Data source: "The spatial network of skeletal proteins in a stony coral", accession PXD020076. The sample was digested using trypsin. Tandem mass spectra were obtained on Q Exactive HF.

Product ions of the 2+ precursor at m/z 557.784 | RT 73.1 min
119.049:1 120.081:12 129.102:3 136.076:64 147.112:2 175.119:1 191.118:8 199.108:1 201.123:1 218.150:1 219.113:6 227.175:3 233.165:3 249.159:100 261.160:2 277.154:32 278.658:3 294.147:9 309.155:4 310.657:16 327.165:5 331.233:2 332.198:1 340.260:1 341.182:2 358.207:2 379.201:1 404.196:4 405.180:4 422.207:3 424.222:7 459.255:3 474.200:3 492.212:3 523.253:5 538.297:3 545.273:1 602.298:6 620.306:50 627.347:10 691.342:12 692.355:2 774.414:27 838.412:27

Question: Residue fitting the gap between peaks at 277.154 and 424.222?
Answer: The interval measures 147.068 and matches phenylalanine (F), residue mass 147.068.

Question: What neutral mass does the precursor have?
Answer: By the relation M = (m/z − 1.00728) × 2, M is 1113.553 Da.

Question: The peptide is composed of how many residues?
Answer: Its length is 9 residues.

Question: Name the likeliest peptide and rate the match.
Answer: YIFAPTQM[Oxidation]K
Estimated confidence: 99%
Could also be: none

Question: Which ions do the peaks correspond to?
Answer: 120.08 is imm. F, 129.10 is y1-18, 136.08 is imm. Y, 147.11 is y1, 191.12 is internal FA-28, 199.11 is internal PT, 219.11 is internal FA, 233.17 is internal IF-28, 249.16 is a2, 261.16 is internal IF, 277.15 is b2, 278.66 is y5-64(2+), 294.15 is y2, 309.16 is internal PTQ-18, 310.66 is y5(2+), 327.17 is internal PTQ, 332.20 is internal IFA, 358.21 is y3-64, 404.20 is y3-18, 405.18 is y3-17, 422.21 is y3, 424.22 is b3, 459.26 is y4-64, 474.20 is internal PTQM[Oxidation], 523.25 is y4, 602.30 is y5-18, 620.31 is y5, 627.35 is y6-64, 691.34 is y6, 774.41 is y7-64, 838.41 is y7

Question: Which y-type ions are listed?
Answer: y1, y2, y3, y4, y5, y6 and y7.

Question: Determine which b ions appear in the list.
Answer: b2 and b3.

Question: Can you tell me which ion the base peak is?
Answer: You are looking at a2 at m/z 249.159, which corresponds to the first 2 residues (YI), charge 1+, minus CO.

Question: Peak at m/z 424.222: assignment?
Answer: Identity of m/z 424.222: b3 - the first 3 residues (YIF), charge 1+.